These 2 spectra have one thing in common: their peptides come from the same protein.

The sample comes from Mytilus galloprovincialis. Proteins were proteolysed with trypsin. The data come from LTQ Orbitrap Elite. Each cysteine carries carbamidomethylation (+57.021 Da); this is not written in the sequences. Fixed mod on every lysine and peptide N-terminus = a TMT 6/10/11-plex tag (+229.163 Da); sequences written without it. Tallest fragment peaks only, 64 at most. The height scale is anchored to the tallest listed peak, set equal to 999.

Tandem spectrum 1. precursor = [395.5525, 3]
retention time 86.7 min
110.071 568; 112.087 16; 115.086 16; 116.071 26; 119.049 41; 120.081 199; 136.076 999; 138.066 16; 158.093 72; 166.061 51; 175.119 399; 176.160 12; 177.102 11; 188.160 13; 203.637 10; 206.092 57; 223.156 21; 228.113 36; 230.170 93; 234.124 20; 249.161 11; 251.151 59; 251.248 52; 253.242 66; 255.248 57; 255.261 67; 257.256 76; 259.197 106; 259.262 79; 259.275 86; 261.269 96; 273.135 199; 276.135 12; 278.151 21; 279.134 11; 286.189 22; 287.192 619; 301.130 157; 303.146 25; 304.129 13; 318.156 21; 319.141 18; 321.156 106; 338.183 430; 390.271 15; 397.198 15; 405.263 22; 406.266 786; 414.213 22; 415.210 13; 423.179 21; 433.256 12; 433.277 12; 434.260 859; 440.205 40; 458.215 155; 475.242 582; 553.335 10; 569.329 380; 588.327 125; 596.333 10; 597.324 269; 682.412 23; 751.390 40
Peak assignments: 110.071 H immonium, 112.087 R-NH3 immonium, 120.081 F immonium, 136.076 Y immonium, 158.093 y(1)-NH3, 175.119 y(1), 223.156 internal-IH-CO, 230.170 tag ion, 251.151 internal-IH, 259.197 a(1), 273.135 internal-HY-CO, 287.192 b(1), 301.130 internal-HY, 321.156 y(2)-NH3, 338.183 y(2), 406.266 a(2), 414.213 internal-YIH, 434.260 b(2), 458.215 y(3)-NH3, 475.242 y(3), 569.329 a(3), 588.327 y(4), 597.324 b(3), 751.390 y(5)
ID: GFYIHYR
Conf.: 99%

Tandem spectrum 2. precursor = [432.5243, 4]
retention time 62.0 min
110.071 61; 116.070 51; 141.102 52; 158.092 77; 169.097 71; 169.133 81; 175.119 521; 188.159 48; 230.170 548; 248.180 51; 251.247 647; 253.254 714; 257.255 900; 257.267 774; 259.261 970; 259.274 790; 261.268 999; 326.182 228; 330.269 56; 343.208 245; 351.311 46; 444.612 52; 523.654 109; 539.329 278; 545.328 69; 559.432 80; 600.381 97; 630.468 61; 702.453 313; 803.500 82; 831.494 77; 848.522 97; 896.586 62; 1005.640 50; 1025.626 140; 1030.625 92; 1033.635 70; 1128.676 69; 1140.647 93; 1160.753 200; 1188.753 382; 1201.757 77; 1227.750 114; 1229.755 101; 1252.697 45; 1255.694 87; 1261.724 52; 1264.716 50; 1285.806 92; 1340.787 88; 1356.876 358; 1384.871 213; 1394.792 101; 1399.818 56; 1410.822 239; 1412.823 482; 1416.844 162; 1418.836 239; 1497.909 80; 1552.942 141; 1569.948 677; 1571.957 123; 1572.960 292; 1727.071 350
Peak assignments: 158.092 y(1)-NH3, 175.119 y(1), 230.170 tag ion, 326.182 y(3)-NH3, 343.208 y(3), 539.329 y(5), 559.432 a(1), 702.453 b(2), 803.500 a(3), 831.494 b(3), 896.586 y(6), 1025.626 y(7), 1140.647 y(8), 1160.753 a(4), 1188.753 b(4), 1285.806 b(5), 1356.876 a(6), 1384.871 b(6), 1727.071 precursor
ID: KDEKPVPAR
Conf.: 99%

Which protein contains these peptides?
Uncharacterized protein (MGAL_10B022346, A0A8B6ETT5).

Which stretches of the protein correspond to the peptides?
GFYIHYR (280-286), KDEKPVPAR (1181-1189).

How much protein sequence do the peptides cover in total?
Out of 1457 residues, 16; that is 1%.